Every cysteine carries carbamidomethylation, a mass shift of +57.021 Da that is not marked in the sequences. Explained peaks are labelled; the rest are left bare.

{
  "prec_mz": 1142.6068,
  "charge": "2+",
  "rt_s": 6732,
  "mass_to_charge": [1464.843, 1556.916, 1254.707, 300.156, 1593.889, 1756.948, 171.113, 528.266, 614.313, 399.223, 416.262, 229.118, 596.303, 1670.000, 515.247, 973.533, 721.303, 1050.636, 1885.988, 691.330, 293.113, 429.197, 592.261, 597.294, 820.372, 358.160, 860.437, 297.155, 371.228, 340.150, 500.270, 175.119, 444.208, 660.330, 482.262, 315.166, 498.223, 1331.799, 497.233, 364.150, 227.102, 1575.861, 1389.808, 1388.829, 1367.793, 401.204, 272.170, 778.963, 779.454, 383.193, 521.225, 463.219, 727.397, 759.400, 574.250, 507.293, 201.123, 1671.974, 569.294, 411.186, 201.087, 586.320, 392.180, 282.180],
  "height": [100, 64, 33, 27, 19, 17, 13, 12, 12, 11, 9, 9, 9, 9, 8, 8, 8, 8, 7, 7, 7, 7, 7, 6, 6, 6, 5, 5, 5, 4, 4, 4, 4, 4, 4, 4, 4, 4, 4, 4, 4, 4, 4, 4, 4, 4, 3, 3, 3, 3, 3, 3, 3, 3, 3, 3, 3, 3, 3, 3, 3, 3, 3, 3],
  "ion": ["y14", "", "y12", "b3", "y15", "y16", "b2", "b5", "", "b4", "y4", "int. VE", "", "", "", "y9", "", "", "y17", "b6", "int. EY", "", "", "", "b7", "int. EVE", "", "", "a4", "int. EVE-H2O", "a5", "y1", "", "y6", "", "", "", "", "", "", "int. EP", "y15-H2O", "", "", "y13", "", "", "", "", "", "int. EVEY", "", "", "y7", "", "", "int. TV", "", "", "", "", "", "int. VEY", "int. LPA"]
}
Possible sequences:
1. AVEVEYEPLPAILTVEDAVAR	0.99
Mods: none; Formula: C103H166N24O34; Error: -0.3 ppm; Explained intensity: 60%; Cleavages seen: 13 of 20; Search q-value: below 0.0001; Protein: xanthine dehydrogenase (MXAN_3143, Q1D7M7); Order not shown by the fragments: A1-V2, P10-I12, L13-T14, E16-D17, A18-A20
Another precursor seems to contribute: NSIEAVIPAGPLAPVEIVIQPR (2+, m/z 1142.15): 272.170 y2; 315.166 b3; 444.208 b4; 515.247 b5; 614.313 b6; 727.397 b7; 1050.636 y9; 1331.799 y12; 1388.829 y13; 1556.916 y15; 1670.000 y16

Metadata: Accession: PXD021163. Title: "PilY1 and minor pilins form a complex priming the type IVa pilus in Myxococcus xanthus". Sampled organism(s): Myxococcus xanthus DK 1622. Experimental condition: strain: DK1622 derivative. Proteins were digested with trypsin. Instrument used: Q Exactive.